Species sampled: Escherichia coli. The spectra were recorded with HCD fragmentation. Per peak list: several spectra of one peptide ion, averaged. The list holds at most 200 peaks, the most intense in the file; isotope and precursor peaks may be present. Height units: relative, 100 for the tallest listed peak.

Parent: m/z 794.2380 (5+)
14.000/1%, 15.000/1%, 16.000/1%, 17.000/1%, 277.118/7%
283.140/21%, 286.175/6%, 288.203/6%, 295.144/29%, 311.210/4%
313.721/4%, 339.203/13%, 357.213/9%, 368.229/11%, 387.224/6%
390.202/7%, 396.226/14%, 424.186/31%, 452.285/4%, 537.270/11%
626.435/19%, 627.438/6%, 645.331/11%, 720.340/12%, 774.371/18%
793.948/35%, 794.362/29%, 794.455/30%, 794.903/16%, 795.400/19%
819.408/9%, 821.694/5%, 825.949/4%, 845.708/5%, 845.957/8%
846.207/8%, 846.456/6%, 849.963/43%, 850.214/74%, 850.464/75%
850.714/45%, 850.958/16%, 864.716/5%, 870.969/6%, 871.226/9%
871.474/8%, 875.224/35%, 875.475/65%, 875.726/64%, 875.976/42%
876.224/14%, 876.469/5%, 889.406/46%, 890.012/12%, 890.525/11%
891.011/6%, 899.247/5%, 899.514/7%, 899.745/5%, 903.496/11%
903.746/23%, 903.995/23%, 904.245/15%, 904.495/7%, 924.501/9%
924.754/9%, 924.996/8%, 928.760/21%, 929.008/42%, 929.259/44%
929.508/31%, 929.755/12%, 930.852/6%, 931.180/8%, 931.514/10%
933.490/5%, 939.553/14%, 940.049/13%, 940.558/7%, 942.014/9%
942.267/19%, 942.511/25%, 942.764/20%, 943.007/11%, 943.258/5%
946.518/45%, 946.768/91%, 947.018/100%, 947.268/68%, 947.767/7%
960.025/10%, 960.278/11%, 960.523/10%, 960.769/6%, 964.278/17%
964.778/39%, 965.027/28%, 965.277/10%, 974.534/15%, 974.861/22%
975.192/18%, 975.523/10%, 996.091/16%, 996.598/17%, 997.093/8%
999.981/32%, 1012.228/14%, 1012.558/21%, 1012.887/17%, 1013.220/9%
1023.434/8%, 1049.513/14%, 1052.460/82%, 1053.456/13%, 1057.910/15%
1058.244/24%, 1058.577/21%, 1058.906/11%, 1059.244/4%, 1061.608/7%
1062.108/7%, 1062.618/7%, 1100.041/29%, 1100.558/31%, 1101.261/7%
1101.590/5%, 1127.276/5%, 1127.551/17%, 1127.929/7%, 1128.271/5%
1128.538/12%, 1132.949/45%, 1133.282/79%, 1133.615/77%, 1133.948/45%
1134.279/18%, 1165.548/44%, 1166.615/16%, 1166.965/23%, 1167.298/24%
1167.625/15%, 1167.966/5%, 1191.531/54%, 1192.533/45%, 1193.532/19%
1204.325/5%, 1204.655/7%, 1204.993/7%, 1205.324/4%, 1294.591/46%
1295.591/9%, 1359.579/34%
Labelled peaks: 1133.282 -> y_28(3+) iso1, 1133.615 -> y_28(3+) iso2, 1132.949 -> y_28(3+), 1133.948 -> y_28(3+) iso3, 1167.298 -> y_29(3+) iso2, 1058.244 -> y_26(3+) iso1, 1166.965 -> y_29(3+) iso1, 974.861 -> y_24(3+) iso1, 1058.577 -> y_26(3+) iso2, 1012.558 -> y_25(3+) iso1, 626.435 -> y_5, 975.192 -> y_24(3+) iso2, 1012.887 -> y_25(3+) iso2, 996.598 -> y_17(2+) iso1, 996.091 -> y_17(2+), 1166.615 -> y_29(3+), 1167.625 -> y_29(3+) iso3, 974.534 -> y_24(3+), 1057.910 -> y_26(3+), 1012.228 -> y_25(3+), 939.553 -> y_16(2+), 339.203 -> b_4-H2O, 940.049 -> y_16(2+) iso1, 890.012 -> y_15(2+), 1058.906 -> y_26(3+) iso3, 890.525 -> y_15(2+) iso1, 931.514 -> y_23(3+) iso2, 975.523 -> y_24(3+) iso3, 1013.220 -> y_25(3+) iso3, 357.213 -> b_4, 845.957 -> b_15-H2O(2+), 997.093 -> y_17(2+) iso2, 931.180 -> y_23(3+) iso1, 1061.608 -> y_18(2+), 1062.108 -> y_18(2+) iso1, 1062.618 -> y_18(2+) iso2, 1204.655 -> y_30(3+) iso1, 940.558 -> y_16(2+) iso2, 1204.993 -> y_30(3+) iso2, 846.456 -> b_15-H2O(2+) iso1, 930.852 -> y_23(3+), 627.438 -> y_5 iso1, 1204.325 -> y_30(3+), 1205.324 -> y_30(3+) iso3, 313.721 -> y_5(2+), 452.285 -> b_5-H2O
Peptide matches:
1. LAATITPQHLMFNRNHMLVGGVRPHLYC[Carbamidomethyl]LPILKR, probable
Formula: C179H292N54O42S3
Intensity explained: 25%
Bonds covered: 12 of 33
Residues the ladder does not order: L1-T4, P7-Q8, F12-H16, G20-L29, P30-R34